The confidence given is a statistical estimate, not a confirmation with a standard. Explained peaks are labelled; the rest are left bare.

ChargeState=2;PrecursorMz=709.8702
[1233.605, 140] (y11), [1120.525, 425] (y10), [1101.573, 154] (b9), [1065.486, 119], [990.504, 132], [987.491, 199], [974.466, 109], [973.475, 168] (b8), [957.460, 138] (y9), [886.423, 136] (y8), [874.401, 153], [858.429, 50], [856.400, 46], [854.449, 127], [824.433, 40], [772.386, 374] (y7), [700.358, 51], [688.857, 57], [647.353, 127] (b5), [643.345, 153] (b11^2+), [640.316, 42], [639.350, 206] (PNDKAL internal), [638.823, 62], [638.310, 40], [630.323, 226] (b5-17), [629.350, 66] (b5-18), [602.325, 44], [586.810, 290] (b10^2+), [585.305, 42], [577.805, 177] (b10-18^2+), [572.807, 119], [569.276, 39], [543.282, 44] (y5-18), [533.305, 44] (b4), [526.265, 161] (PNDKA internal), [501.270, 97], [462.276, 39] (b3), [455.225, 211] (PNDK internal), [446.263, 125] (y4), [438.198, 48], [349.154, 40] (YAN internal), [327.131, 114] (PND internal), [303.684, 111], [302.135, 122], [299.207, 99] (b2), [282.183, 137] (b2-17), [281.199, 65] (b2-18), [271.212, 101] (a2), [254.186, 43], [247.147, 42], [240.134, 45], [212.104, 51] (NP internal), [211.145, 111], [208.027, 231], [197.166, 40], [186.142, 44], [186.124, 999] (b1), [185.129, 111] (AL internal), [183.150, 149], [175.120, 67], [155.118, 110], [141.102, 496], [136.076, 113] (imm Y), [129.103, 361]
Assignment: [Carbamidomethyl]-KLYANPNDKALD
Chance of being right: 70%
Competing matches: K[Carbamidomethyl]LYANPNDKALD 20%
The fragments leave the site open.

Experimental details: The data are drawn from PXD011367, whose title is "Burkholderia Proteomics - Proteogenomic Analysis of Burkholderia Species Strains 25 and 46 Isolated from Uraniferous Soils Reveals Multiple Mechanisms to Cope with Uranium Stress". The sample under study is from Burkholderia sp. H5.7(2011). Sample conditions: strain: SRS-46; genome: SAMN08567954; material: cells; treatment: uranyl nitrate; dose: 1000 µM uranium; time: 1 day; medium: 4 M medium with 0.04% yeast extract. Proteins were digested with trypsin. Data acquired on Q Exactive.